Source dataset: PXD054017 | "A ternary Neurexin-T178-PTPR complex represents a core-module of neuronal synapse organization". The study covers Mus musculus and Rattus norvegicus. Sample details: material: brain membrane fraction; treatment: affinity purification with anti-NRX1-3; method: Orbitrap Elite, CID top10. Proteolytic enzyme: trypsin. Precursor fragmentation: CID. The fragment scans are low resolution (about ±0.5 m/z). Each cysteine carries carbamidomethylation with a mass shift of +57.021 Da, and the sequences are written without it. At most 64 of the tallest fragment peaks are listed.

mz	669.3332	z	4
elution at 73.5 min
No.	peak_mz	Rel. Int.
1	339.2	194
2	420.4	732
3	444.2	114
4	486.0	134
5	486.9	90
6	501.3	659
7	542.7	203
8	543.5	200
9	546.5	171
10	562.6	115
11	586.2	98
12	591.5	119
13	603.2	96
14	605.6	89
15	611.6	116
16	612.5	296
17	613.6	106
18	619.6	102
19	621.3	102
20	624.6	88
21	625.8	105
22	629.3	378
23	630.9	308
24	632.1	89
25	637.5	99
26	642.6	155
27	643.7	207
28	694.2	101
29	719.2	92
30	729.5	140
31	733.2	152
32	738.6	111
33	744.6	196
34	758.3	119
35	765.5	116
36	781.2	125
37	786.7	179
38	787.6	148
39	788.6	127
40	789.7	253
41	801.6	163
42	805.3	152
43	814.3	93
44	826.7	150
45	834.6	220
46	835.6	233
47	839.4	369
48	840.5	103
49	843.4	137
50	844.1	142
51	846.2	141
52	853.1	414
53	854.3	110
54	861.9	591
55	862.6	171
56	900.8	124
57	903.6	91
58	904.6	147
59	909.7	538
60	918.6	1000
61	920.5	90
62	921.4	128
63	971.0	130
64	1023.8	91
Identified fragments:
444.2 y4
501.3 y5
629.3 y6
839.4 y8
420.4 y8^2
861.9 b15^2
918.6 b16^2
853.1 b15-H2O^2
909.7 b16-H2O^2
826.7 y15^2 or b14^2
1023.8 b18^2 or y10
840.5 y8 isotope
Candidate: SFSMQDLTLIRDEDALPLQGPDGR (fairly confident)
Mods: none
Formula: C114H184N32O40S
Precursor mass error: -1.2 ppm
Cleavages seen: 5 of 23
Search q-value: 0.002